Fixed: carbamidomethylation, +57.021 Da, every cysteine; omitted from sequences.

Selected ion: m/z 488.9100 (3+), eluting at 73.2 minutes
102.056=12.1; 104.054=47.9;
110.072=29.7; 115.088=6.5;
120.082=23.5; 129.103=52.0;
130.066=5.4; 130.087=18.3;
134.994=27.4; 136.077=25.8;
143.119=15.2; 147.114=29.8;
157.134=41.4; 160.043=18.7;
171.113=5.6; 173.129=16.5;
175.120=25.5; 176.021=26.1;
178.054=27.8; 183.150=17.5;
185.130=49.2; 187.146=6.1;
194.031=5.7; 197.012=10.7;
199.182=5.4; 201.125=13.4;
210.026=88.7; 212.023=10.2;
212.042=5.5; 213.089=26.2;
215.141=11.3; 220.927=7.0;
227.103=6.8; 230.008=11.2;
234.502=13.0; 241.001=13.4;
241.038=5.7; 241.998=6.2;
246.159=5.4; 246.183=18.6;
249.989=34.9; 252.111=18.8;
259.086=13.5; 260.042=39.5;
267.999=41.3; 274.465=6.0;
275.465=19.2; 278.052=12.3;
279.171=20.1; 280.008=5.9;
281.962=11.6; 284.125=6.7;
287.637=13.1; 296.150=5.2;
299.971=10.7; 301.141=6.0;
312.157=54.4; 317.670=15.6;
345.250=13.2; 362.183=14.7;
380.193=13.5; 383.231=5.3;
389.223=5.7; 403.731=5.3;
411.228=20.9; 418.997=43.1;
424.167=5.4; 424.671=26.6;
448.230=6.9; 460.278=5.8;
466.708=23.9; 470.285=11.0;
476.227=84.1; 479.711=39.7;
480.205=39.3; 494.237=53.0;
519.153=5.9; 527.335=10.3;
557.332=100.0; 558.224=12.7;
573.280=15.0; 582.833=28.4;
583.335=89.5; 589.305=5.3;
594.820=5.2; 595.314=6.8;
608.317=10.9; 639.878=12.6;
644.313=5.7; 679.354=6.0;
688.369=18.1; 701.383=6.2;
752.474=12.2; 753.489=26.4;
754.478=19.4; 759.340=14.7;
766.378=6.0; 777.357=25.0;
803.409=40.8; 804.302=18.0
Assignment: ELHNPADMPDVVK
Reliability: secure
Elemental formula: C63H101N17O21S | Calculated mass: 1463.7079 Da | Precursor error: +0.2 ppm | Matched intensity: 37% | Cleavages seen: 10 of 12 | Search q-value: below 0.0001 | Observed mass: 1463.708 Da | Order not shown by the fragments: E1-H3
Peaks accounted for: a1 102.056, immonium M 104.054, immonium H 110.072, y1-H2O 129.103, y1-NH3 130.087, y1 147.114, y3^2 173.129, a2 215.141, y2 246.183, y5^2 279.171, int PAD 284.125, b5-NH3^2 287.637, b5^2 296.150, int PDV 312.157, y3 345.250, b3-H2O 362.183, b3 380.193, int PDVV 411.228, y4 460.278, b4-H2O 476.227, b4 494.237, y5 557.332, b5-H2O 573.280, b6-H2O 644.313, y6 688.369, b7-H2O 759.340, b7 777.357, y7 803.409

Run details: The proteins had been digested by trypsin. These spectra were measured on Q Exactive.